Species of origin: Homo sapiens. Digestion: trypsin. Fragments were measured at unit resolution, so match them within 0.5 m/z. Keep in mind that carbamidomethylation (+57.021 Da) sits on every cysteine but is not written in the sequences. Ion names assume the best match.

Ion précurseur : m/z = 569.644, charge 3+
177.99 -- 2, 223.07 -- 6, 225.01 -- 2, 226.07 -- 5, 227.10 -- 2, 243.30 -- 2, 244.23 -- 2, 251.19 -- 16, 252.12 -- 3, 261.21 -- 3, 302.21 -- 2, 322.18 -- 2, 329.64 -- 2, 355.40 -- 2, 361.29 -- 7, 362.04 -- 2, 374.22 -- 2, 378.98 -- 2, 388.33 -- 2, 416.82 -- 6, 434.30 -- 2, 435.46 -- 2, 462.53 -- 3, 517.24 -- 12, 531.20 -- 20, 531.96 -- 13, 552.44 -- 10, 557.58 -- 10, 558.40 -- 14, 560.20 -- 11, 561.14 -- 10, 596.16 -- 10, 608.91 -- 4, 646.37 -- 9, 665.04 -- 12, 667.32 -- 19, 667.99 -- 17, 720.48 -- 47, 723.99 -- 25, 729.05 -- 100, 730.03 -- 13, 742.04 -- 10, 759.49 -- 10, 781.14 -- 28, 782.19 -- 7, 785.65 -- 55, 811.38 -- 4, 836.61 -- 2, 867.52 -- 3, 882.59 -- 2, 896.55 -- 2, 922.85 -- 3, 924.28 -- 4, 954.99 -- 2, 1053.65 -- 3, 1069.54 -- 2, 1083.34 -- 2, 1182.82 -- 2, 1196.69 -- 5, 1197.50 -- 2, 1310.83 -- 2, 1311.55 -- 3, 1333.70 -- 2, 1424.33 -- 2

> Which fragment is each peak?
m/z 388.33: y3
m/z 665.04: y11^2
m/z 729.05: y12^2
m/z 785.65: y13^2
m/z 251.19: b2
m/z 596.16: b10^2
m/z 781.14: b13^2
m/z 1196.69: y10-17
m/z 361.29: b3-18
m/z 223.07: a2
m/z 1197.50: y10-17+i

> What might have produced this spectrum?
HLQDDNNLLKQQLK
How sure: confident

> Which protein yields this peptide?
Centriolin (CNTRL, Q7Z7A1), residues 777 to 790.

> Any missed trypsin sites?
1 in total, after K10.